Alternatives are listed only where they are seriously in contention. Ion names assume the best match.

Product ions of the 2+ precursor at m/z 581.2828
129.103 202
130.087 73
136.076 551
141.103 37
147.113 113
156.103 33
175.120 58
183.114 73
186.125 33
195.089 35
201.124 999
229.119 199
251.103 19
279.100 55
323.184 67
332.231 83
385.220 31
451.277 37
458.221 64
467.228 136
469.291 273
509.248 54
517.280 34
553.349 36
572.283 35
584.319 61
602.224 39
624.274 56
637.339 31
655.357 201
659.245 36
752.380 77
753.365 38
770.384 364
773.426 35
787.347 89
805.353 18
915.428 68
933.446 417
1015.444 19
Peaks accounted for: 147.113 y1 +K, 332.231 y3 +GK, 469.291 y4 +H, 584.319 y5 +D, 655.357 y6 +A, 770.384 y7 +D, 933.446 y8 +Y, 467.228 y8^2+, 229.119 b2 +DL, 129.103 y1-H2O, 130.087 y1-NH3, 451.277 y4-H2O, 637.339 y6-H2O, 752.380 y7-H2O, 458.221 y8-H2O^2+, 201.124 a2, 572.283 prec-H2O^2+, 186.125 internal GK, 195.089 internal HG, 251.103 internal YD-CO, 279.100 internal YD, 323.184 internal HGK, 136.076 Imm-Y
Interpretation: DLYDADHGKK
Conf.: 99%
PTMs: none; Elemental formula: C50H76N14O18; Monoisotopic mass: 1160.5462 Da; Precursor mass error: +4.2 ppm; Intensity explained: 85%; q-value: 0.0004; Residues whose order the peaks leave open: D1-L2, G8-K9

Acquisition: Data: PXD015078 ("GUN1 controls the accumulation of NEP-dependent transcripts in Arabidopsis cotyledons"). The sample material stems from Arabidopsis thaliana. Experimental condition: strain: Col-0; genotype: wild type; material: seedlings (cotyledons); treatment: none (no lincomycin); time: 6 days after sowing; extract: soluble protein fraction. The enzyme used for digestion was trypsin. Analysis was carried out on Q Exactive.